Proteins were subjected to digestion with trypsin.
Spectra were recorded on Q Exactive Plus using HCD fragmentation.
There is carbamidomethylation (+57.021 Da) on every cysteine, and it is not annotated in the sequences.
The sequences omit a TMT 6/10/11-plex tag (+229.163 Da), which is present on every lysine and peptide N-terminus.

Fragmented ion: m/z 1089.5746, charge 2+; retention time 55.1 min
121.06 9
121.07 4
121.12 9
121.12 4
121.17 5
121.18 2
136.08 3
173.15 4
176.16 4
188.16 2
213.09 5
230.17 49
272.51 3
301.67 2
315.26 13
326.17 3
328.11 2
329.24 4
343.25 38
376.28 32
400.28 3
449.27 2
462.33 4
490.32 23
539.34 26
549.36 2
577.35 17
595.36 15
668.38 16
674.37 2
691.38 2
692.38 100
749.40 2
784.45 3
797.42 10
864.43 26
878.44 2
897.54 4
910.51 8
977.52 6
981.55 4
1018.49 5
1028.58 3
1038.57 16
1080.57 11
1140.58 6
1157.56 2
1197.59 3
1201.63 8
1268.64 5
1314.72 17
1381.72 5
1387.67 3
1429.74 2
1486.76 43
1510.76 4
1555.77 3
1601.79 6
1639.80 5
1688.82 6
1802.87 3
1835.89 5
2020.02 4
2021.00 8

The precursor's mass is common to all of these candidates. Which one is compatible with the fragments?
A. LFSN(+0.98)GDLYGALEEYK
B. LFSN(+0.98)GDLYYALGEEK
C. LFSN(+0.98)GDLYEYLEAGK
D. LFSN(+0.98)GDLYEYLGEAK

A - LFSN(+0.98)GDLYGALEEYK. Match counts for b and y ions: 28 for A, 19 for B, 18 for C and 18 for D.

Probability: 99%
Matched peaks: 136.08 = Y immonium | 230.17 = whole tag | 315.26 = a1 | 343.25 = b1 | 376.28 = y1 | 462.33 = a2 | 490.32 = b2 | 539.34 = y2 | 549.36 = a3 | 577.35 = b3 | 668.38 = y3 | 674.37 = b4-H2O | 692.38 = b4 | 749.40 = b5 | 797.42 = y4 | 864.43 = b6 | 910.51 = y5 | 977.52 = b7 | 981.55 = y6 | 1038.57 = y7 | 1080.57 = p-H2O++ | 1140.58 = b8 | 1197.59 = b9 | 1201.63 = y8 | 1268.64 = b10 | 1314.72 = y9 | 1381.72 = b11 | 1429.74 = y10 | 1486.76 = y11 | 1510.76 = b12 | 1601.79 = y12 | 1639.80 = b13 | 1688.82 = y13 | 1802.87 = b14 | 1835.89 = y14